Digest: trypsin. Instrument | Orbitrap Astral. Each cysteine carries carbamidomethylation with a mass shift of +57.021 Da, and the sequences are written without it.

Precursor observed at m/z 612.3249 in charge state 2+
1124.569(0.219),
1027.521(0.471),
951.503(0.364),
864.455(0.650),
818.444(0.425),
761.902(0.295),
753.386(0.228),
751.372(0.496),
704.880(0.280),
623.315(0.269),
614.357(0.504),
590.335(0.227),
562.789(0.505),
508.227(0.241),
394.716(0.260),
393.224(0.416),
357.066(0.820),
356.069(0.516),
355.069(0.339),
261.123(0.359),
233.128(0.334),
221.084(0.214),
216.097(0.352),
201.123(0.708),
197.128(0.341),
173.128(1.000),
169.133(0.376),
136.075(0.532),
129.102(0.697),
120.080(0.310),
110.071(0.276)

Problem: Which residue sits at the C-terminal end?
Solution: R = arginine.

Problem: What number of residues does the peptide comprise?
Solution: 10 residues long.

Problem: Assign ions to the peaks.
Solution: y3 +AFR (393.224), y5 +TE (623.315), y6 +Q (751.372), y7 +L (864.455), y8 +Y (1027.521), y9 +P (1124.569), y9²⁺ (562.789), b2 +VP (197.128), a2 (169.133), imm. F (120.080), imm. Y (136.075)

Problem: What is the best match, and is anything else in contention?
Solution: VPYLQTEAFR
Chance of being right: 0.99

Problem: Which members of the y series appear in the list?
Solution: y3, y5, y6, y7, y8 and y9.